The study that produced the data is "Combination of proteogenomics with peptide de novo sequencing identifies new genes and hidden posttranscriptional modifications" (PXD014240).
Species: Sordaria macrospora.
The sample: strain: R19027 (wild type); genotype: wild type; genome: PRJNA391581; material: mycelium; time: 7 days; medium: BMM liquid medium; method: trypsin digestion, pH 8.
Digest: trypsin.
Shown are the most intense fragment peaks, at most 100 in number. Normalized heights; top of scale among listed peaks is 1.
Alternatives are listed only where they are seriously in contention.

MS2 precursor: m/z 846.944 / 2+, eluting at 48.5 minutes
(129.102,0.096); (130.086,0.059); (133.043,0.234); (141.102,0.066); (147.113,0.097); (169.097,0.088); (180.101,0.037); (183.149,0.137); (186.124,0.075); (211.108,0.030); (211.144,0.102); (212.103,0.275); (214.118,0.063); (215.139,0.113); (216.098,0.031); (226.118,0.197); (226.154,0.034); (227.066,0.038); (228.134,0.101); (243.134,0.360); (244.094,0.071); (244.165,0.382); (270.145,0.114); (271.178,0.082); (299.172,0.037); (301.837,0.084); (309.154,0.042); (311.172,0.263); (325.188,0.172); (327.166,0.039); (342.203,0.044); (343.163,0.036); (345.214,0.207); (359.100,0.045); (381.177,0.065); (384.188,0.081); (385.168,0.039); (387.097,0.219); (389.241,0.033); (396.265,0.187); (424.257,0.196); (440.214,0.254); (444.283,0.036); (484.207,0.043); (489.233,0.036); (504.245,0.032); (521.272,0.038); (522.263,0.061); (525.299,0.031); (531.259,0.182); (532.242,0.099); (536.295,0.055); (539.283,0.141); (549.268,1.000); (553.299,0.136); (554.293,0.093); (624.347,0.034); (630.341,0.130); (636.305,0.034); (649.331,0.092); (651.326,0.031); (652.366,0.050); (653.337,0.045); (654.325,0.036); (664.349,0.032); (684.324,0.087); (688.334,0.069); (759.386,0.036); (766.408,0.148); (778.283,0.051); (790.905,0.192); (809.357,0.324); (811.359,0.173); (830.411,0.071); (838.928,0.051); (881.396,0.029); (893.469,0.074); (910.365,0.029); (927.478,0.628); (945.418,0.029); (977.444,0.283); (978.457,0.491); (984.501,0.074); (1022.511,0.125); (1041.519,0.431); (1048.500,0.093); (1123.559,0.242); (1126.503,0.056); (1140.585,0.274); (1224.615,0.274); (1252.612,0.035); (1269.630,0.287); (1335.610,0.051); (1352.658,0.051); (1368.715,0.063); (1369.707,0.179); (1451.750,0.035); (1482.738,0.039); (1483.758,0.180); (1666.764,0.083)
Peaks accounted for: 147.11 is y1; 244.17 is y2; 345.21 is y3; 444.28 is y4; 630.34 is y6; 759.39 is y7; 830.41 is y8; 927.48 is y9; 1041.52 is y10; 521.27 is y10(2+); 1140.59 is y11; 1269.63 is y12; 1368.72 is y13; 1482.74 is y14; 211.14 is b2; 325.19 is b3; 424.26 is b4; 553.30 is b5; 652.37 is b6; 766.41 is b7; 129.10 is y1-H2O; 130.09 is y1-NH3; 226.15 is y2-H2O; 1123.56 is y11-NH3; 1252.61 is y12-NH3; 183.15 is a2; 525.30 is a5; 311.17 is int PNV; 343.16 is int NVE; 440.21 is int PNVE; 484.21 is int PAEGE; 539.28 is int PNVEV
Leading candidate: LPNVEVNPAEGEVTPK
Estimated probability: 99%
Matched intensity: 38%
Bond coverage: 13 of 15
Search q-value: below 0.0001
Source protein: Glycosyl transferase CAP10 domain-containing protein (SMACR_03554, A0A8S9A2T6)
Location: 300-315
Precursor neutral mass: 1691.873 Da
Another precursor seems to contribute: LEVQTTETQQFLEK, 2+, precursor 847.44. Ions: 243.13 is b2; 342.20 is b3; 389.24 is y3; 893.47 is y7; 1022.51 is y8; 1224.62 is y10